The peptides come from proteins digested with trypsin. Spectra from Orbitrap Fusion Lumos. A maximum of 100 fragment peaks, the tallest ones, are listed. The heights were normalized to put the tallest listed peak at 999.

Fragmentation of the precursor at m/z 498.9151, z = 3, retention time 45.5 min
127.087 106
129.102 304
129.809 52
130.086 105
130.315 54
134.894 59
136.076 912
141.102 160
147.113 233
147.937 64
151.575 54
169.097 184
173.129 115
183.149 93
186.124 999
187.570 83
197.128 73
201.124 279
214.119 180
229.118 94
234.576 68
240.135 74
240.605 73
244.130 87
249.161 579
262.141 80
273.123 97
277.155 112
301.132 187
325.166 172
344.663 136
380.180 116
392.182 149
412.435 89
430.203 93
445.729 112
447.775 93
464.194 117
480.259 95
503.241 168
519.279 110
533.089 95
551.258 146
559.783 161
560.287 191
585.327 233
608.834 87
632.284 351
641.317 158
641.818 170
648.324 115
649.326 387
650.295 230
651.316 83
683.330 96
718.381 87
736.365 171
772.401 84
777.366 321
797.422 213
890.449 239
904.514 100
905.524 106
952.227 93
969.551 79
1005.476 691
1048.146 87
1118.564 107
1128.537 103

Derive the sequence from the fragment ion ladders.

Precursor m/z 498.9151 at 3+ works out to 1493.723 Da neutral mass.

y series, read from the C-terminus, starting from water plus a proton (19.018):
y1 147.113: +128.095 = K
y2 262.141: +115.028 = D
y4 519.279: +257.138 = possibly E + K, or R + T
y5 648.324: +129.045 = E
y6 777.366: +129.042 = E
y7 890.449: +113.083 = L/I
y8 1005.476: +115.027 = D
y9 1118.564: +113.088 = L/I
Difference between MH+ and the last y ion: 376.17 = a stretch that the mass alone does not identify

b ions, from the N-terminus, starting at a proton (1.007):
b2 214.119: +213.112 = possibly G + R, or N + V
b 718.381: +504.262 = a stretch that the mass alone does not identify

b 214.119 plus y 1118.564 differs from the neutral mass plus two protons by 163.06 = Y

Putting the steps together: [gap 213.112]YLDLEE[gap 257.138]DK. This is not a full sequence. L is written for L/I.

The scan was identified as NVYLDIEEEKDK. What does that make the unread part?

213.112 Da is NV, whose residues add up to 213.111.
257.138 Da is EK, whose residues add up to 257.138.
Total: 1493.725 Da calculated, 1493.723 Da from the precursor.

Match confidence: high
Fragment ions:
129.10,y1-18
130.09,y1-17
136.08,immonium Y
147.11,y1
186.12,a2
201.12,int. LD-28
214.12,b2
229.12,int. LD
244.13,y2-18
249.16,int. YL-28
262.14,y2
277.16,int. YL
380.18,y6-18^2+
392.18,int. YLD
445.73,y7^2+
503.24,y8^2+
519.28,y4
559.78,y9^2+
560.29,y9^2+ isotope
641.32,y10^2+
641.82,y10^2+ isotope
648.32,y5
718.38,b6
777.37,y6
890.45,y7
1005.48,y8
1118.56,y9